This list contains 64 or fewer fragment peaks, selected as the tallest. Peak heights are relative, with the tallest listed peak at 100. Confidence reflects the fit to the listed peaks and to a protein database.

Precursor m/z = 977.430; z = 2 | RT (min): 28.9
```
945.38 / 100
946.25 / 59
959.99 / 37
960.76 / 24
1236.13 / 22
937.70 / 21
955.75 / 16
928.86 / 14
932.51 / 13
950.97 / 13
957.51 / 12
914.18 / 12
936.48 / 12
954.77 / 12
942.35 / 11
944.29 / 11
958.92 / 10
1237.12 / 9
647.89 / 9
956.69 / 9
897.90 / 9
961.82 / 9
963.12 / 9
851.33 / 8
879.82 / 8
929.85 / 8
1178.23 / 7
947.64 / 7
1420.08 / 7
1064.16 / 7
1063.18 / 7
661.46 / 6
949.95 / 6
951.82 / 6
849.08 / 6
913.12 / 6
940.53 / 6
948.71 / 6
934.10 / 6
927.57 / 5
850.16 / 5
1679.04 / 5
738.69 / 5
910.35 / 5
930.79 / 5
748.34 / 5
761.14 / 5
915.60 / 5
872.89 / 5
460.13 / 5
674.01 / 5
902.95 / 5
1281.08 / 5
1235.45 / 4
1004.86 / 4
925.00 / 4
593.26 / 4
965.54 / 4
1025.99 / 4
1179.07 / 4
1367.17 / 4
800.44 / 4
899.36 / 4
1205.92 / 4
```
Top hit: M(+15.99)QEENKDAC(+57.02)ATAEALEK (0.90)
Molecular formula: C77H128N22O33S2
Share of listed intensity explained: 28%
Precursor neutral mass: 1952.845 Da
Fragment annotation: y_4 (460.13), b_11^2 or b_5 (647.89), a_6 (748.34), b_8-H2O (944.29), b_8-NH3 (945.38), b_8-NH3+i (946.25)

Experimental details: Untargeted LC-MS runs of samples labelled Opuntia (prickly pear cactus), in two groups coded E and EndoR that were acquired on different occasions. Protein digestion was performed with trypsin. Method used for fragmentation: CID. Low-resolution MS/MS; allow 0.5 m/z on fragment masses.